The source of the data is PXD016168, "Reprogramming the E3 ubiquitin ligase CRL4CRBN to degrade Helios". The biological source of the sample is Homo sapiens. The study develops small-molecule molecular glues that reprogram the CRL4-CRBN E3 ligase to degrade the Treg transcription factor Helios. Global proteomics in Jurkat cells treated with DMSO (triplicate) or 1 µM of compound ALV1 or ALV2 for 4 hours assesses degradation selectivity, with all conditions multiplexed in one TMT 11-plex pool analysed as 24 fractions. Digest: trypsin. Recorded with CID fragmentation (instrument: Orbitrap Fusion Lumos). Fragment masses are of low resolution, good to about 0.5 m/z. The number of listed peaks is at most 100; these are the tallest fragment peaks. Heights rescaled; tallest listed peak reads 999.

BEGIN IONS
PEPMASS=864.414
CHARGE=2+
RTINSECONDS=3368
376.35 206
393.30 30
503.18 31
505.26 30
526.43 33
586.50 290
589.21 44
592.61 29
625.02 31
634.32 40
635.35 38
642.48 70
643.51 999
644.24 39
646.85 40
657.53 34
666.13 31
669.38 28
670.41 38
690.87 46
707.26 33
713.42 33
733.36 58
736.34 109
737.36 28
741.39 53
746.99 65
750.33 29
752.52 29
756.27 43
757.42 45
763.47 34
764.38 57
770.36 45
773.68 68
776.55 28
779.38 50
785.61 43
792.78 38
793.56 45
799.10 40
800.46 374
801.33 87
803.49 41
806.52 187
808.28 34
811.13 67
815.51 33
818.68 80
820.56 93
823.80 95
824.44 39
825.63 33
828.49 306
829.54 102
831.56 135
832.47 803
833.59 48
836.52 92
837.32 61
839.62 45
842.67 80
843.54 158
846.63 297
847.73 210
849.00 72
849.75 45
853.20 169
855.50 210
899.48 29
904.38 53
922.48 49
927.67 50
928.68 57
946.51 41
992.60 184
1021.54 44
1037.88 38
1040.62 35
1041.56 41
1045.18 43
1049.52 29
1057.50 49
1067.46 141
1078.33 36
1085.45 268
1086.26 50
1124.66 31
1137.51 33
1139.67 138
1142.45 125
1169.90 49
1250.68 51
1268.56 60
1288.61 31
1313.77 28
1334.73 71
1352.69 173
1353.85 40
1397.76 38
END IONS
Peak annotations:
| m/z | ion |
|---|---|
| 376.35 | y1 +K[+229.1629] |
| 586.50 | y3 +PL |
| 643.51 | y4 +G |
| 806.52 | y5 +Y |
| 992.60 | y7 +EG |
| 1139.67 | y8 +M[+15.9949] |
| 1397.76 | y10 +EE |
| 589.21 | b5 |
| 736.34 | b6 +M[+15.9949] |
| 922.48 | b8 +EG |
| 1085.45 | b9 +Y |
| 1142.45 | b10 +G |
| 1352.69 | b12 +PL |
| 846.63 | y6-NH3 |
| 1250.68 | y9-H2O |
| 904.38 | b8-H2O |
| 1067.46 | b9-H2O |
| 1057.50 | a9 |
| 855.50 | prec-H2O(2+) |
| 737.36 | b6+i |
| 1086.26 | b9+i |
| 1353.85 | b12+i |
Possible sequences:
1. LGC[+57.0215]EEM[+15.9949]EGYGPLK[+229.1629] (0.99)
Monoisotopic mass: 1726.8109 Da; Explained intensity: 41%; Bond coverage: 7 of 12; Residues whose order the peaks leave open: L1-C3, E7-G8, P11-L12